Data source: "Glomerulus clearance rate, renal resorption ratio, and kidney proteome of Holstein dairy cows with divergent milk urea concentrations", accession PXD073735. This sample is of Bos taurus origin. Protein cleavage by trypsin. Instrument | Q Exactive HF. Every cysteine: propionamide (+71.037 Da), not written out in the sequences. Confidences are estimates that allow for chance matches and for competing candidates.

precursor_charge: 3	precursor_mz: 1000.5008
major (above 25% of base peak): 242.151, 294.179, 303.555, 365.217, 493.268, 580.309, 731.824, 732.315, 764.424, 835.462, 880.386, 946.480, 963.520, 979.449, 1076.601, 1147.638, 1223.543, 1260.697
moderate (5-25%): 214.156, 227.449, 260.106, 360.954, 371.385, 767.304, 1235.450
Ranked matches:
1) IM[+15.9949]SGNM[+15.9949]TLVDELSGMQLAIQAAISQAFK - high
Mods: oxidation on M2 and oxidation on M6 | Molecular formula: C128H215N33O43S3 | Theoretical neutral mass: 2998.4814 Da | Precursor error: -0.3 ppm | Share of listed intensity explained: 69% | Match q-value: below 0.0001 | Taxon: Bos taurus | Neutral mass: 2998.481 Da | Order not fixed by the main ion series: I1-T7, D10-L17, A22-I23, F27-K28
Marked peaks: 580.309 is y5; 835.462 is y8; 963.520 is y9; 1147.638 is y11; 1076.601 is y10; 979.449 is b9; 365.217 is y3; 946.480 is y9-NH3; 294.179 is y2; 764.424 is y7; 880.386 is b8; 493.268 is y4; 767.304 is b7; 260.106 is int(MQ)